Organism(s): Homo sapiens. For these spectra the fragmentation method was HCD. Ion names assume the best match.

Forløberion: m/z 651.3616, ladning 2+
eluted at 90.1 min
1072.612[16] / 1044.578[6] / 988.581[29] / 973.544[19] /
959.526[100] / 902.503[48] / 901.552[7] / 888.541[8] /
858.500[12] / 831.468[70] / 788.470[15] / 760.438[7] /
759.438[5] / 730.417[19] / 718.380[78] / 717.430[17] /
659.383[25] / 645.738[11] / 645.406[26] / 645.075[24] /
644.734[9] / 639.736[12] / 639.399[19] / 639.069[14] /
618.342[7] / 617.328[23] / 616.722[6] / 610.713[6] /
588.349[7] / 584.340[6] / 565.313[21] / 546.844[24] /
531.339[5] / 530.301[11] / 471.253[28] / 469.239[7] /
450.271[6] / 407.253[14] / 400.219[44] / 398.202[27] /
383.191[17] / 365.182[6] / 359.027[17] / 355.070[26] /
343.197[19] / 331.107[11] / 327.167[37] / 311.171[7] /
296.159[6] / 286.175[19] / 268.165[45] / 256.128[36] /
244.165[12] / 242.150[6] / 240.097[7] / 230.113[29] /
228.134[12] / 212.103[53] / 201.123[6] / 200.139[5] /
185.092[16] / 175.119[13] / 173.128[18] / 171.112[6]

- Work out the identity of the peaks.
  175.119: y1 +R
530.301: y4 +VQQ
617.328: y5 +S
718.380: y6 +T
831.468: y7 +I
902.503: y8 +A
959.526: y9 +G
1072.612: y10 +L
230.113: b2 +[Carbamyl]-SV
343.197: b3 +L
400.219: b4 +G
471.253: b5 +A
584.340: b6 +I
212.103: b2-H2O
171.112: LG internal
200.139: VQ-CO internal
228.134: VQ internal
242.150: LGA internal
268.165: AIT-H2O internal
286.175: AIT internal

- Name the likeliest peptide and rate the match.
  [Carbamyl]-SVLGAITSVQQR, 99%

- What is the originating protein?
  Eukaryotic peptide chain release factor subunit 1 (ETF1, P62495), residues 70 to 81.